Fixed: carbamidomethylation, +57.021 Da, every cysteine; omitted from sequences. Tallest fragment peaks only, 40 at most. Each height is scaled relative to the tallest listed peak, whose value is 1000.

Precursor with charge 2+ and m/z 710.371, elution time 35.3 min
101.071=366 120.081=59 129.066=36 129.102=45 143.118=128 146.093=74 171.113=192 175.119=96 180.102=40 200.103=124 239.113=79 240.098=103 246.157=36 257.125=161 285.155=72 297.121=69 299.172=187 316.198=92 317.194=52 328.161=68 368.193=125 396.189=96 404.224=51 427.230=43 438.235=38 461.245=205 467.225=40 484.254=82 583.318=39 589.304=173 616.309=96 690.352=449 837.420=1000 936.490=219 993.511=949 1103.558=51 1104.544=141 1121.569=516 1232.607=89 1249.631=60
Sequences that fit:
1. VAQQGVFTQGSAAR	0.99
Monoisotopic mass: 1418.7266 Da
Bonds covered: 12 of 13
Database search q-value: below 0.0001
Protein match: Trigger factor (tig, A0AAD3X5Z6)
Annotation:
101.071=366[imm(Q)] 120.081=59[imm(F)] 129.066=36[unknown] 129.102=45[unknown] 143.118=128[a2] 146.093=74[unknown] 171.113=192[b2] 175.119=96[y1] 180.102=40[unknown] 200.103=124[int(AQ)] 239.113=79[unknown] 240.098=103[unknown] 246.157=36[y2] 257.125=161[int(QQ)] 285.155=72[int(QGV)] 297.121=69[unknown] 299.172=187[b3] 316.198=92[unknown] 317.194=52[y3] 328.161=68[int(AQQ)] 368.193=125[unknown] 396.189=96[unknown] 404.224=51[y4] 427.230=43[b4] 438.235=38[unknown] 461.245=205[y5] 467.225=40[b5-NH3] 484.254=82[b5] 583.318=39[b6] 589.304=173[y6] 616.309=96[y12-H2O²⁺] 690.352=449[y7] 837.420=1000[y8] 936.490=219[y9] 993.511=949[y10] 1103.558=51[b11] 1104.544=141[y11-NH3] 1121.569=516[y11] 1232.607=89[y12-NH3] 1249.631=60[y12]

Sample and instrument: This sample is of Microbacterium sp. origin. Experimental condition: strain: Viu2A. enzyme=trypsin. The mass spectrometer used for acquisition was Q Exactive HF.